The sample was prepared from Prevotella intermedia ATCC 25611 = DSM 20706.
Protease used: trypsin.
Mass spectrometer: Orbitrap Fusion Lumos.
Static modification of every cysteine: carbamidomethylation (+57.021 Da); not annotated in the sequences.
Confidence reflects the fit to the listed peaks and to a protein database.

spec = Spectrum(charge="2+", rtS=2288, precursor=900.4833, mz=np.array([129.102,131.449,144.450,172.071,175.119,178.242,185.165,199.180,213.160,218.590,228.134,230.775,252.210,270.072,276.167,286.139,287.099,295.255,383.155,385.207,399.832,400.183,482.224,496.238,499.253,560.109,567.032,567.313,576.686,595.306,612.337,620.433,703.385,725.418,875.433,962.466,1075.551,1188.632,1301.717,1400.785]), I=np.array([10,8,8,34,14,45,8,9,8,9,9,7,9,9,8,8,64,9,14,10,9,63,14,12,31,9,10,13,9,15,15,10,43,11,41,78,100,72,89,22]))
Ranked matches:
* NGDLVLILSGDNANKTR: secure
Formula: C75H130N24O27
Calculated monoisotopic mass: 1798.9537 Da
Precursor error: -0.9 ppm
Explained intensity: 80%
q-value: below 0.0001
Protein: Aspartate--tRNA ligase (aspS, A0A2D3NFK7)
Protein positions: 385-401
Protein's organism: Prevotella intermedia
Residues whose order the peaks leave open: N1-G2, G10-D11, N12-K15
Identified fragments: 172.07: b2 | 175.12: y1 | 185.17: LV-CO internal | 213.16: LV internal | 270.07: b3-NH3 | 276.17: y2 | 286.14: GDL internal | 287.10: b3 | 383.16: b4-NH3 | 385.21: GDLV internal | 400.18: b4 | 482.22: b5-NH3 | 499.25: b5 | 595.31: b6-NH3 | 612.34: b6 | 703.39: y6 | 725.42: b7 | 875.43: y8 | 962.47: y9 | 1075.55: y10 | 1188.63: y11 | 1301.72: y12 | 1400.79: y13